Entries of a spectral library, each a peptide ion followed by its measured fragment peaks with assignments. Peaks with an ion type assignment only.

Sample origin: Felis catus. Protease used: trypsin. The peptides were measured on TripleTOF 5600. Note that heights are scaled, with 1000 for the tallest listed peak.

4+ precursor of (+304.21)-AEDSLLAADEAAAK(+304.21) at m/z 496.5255
258.1101 247 int(AAD)
305.2139 453 whole tag
316.1142 362 int(ADE)
376.2461 808 b1+
451.3172 952 y1+
505.2917 261 b2+
505.3239 252 y2-NH3+
522.3488 676 y2+
593.3958 278 y3+
620.3286 673 b3+
689.3527 586 b4-H2O+
707.3526 1000 b4+
792.4411 168 a5+
802.4208 283 b5-H2O+
820.4307 540 b5+
Match probability: 0.99

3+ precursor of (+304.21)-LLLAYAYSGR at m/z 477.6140
136.0747 987 Imm-Y
158.0909 172 y1-NH3+
175.1191 236 y1+
207.1122 303 int(AY-CO)
215.1135 67 y2-NH3+
232.1381 45 y2+
235.1055 116 int(AY)
251.1008 56 int(YS)
302.1480 205 y3-NH3+
305.2134 183 whole tag
319.1724 44 y3+
418.2932 1000 b1+
465.2070 97 y4-NH3+
482.2333 255 y4+
503.3852 102 a2+
531.3784 719 b2+
553.2766 355 y5+
644.4609 233 b3+
715.5103 71 b4+
716.3434 75 y6+
787.3726 161 y7+
Match probability: 0.99

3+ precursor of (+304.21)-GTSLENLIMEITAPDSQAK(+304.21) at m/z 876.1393
451.3120 249 y1+
463.2794 136 b2+
635.4034 229 a4+
663.3930 295 b4+
737.4512 204 y4+
792.4431 489 b5+
852.4637 165 y5+
906.4735 505 b6+
949.5367 1000 y6+
1019.5746 249 b7+
1020.5466 408 y7+
1121.6259 318 y8+
1132.6587 568 b8+
1263.6840 233 b9+
1392.7477 284 b10+
Match probability: 0.98

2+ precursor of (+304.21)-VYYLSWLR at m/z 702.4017
136.0756 294 Imm-Y
159.0916 350 Imm-W
175.1213 462 y1+
271.1747 225 y2-NH3+
288.2001 183 y2+
305.2134 294 whole tag
376.2816 185 a1+
404.2733 740 b1+
457.2538 165 y3-NH3+
561.3084 183 y4+
567.3446 276 b2+
674.3868 335 y5+
837.4742 406 y6+
843.4904 183 b4+
912.5233 202 b5-H2O+
930.5252 281 b5+
983.4992 175 y7-NH3+
1000.5361 1000 y7+
Match probability: 0.99